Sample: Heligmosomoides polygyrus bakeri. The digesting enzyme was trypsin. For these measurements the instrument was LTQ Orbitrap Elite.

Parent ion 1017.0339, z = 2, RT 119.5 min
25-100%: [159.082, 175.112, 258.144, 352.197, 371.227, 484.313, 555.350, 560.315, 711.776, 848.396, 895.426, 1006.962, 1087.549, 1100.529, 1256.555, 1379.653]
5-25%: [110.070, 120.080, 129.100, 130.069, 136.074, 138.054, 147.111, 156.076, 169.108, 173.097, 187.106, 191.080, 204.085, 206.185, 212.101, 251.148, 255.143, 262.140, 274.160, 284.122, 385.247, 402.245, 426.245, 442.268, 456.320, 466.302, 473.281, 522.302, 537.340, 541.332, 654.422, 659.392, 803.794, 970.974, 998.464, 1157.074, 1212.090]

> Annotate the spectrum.
136.07 = immonium Y, 187.11 = internal VS, 258.14 = b3, 371.23 = b4, 402.25 = y3, 456.32 = a5, 466.30 = b5-H2O, 473.28 = y4, 484.31 = b5, 537.34 = b6-H2O, 555.35 = b6, 560.32 = y5, 654.42 = b7, 1087.55 = y10, 1379.65 = y12

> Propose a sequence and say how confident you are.
1. SAVLIAVYEGENQVSAQVR | 0.99

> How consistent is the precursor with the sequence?
Since the calculated m/z is 1017.0367, the error works out to -2.8 ppm.